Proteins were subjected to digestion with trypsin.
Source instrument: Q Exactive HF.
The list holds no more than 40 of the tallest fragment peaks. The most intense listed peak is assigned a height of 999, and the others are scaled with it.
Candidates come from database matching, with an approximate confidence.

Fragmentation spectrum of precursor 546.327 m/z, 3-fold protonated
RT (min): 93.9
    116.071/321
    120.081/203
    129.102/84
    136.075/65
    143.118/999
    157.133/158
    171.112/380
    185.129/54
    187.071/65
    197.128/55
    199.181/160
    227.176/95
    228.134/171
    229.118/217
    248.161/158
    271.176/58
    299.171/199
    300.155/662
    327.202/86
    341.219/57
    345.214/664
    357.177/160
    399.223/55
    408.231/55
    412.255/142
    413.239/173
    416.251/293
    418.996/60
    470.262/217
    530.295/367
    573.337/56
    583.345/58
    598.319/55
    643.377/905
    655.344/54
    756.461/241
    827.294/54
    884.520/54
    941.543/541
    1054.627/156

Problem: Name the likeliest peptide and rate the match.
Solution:
* GIIDAILGGAILNAPTK (0.99)

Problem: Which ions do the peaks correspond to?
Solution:
116.071	y2-NH3²⁺
129.102	y1-H2O
143.118	a2
157.133	int. AI-CO
171.112	b2
185.129	int. AI
187.071	int. DA
199.181	int. II-CO
227.176	int. II
228.134	int. LN
229.118	int. ID
248.161	y2
299.171	int. LNA
300.155	int. IDA
327.202	y3-H2O
341.219	int. ILN
345.214	y3
399.223	b4
412.255	int. AILN
413.239	int. IIDA
416.251	y4
470.262	b5
530.295	y5
583.345	b6
643.377	y6
756.461	y7
884.520	y9
941.543	y10
1054.627	y11

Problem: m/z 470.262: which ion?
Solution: m/z 470.262 is b5: the first 5 residues (GIIDA), charge 1+.